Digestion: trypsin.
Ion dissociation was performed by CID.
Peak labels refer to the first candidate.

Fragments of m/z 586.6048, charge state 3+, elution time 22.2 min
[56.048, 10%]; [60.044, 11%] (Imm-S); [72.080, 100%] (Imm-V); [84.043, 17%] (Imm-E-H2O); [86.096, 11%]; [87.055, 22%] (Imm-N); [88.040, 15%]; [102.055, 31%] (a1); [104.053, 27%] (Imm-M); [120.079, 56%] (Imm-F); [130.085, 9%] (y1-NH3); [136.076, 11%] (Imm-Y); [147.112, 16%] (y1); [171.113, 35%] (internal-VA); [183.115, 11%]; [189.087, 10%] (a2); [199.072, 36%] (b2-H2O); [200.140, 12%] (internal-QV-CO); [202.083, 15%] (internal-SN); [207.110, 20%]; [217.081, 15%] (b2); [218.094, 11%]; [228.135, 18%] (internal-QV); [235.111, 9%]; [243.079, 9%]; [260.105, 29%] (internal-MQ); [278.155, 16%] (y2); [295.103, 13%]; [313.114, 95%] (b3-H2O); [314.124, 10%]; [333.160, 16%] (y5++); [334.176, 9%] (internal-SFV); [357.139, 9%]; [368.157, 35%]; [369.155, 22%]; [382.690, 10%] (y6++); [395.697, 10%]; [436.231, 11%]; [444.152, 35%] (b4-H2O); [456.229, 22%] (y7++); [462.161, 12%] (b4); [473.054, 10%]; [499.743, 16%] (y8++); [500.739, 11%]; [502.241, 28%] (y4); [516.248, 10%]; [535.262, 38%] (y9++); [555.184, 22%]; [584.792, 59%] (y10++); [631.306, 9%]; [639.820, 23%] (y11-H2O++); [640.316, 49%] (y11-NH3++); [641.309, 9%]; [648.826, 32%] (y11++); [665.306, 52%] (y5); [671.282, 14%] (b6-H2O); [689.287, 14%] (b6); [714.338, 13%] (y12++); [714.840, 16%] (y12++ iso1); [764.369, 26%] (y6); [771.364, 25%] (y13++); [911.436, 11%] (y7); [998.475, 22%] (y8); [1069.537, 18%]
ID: ESNMQVASFVYSHMK - 0.99
Modified residues: none | Monoisotopic mass: 1756.7913 Da | Error: +0.7 ppm | Explained intensity: 79% | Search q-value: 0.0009 | Neutral mass: 1756.793 Da | Order not shown by the fragments: E1-S2, S12-H13